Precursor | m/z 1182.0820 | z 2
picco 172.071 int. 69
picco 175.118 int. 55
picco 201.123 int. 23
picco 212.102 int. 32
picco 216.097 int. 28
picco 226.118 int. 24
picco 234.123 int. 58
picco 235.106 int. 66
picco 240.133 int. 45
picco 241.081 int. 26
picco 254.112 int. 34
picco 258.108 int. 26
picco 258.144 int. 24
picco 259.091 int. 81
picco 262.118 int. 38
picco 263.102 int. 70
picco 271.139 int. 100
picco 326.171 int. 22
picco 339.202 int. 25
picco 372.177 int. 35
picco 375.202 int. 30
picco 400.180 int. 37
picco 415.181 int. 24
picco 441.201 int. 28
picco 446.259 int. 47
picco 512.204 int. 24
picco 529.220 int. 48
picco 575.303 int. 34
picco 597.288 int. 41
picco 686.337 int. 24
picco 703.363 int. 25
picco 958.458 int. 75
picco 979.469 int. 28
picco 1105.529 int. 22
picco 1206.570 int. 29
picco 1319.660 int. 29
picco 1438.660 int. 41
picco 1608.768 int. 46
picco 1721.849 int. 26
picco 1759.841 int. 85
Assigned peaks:
* 446.259 = y4
* 575.303 = y5
* 703.363 = y6
* 979.469 = y8
* 1438.660 = y13
* 1608.768 = y15
* 1721.849 = y16
* 172.071 = b2
* 271.139 = b3
* 400.180 = b4
* 529.220 = b5
* 258.144 = y2-H2O
* 686.337 = y6-NH3
* 254.112 = b3-NH3
* 372.177 = internal EEI
* 415.181 = internal GVEE
Best hit: NGVEEILGLGSLSDFEQEGLEK
How sure: very strong
Modified residues: none
Calculated mass: 2362.1540 Da
Order not shown by the fragments: N1-G2, G8-L9, G10-D14, F15-E16, G19-K22

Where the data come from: Enzyme: trypsin. The data were collected using HCD fragmentation.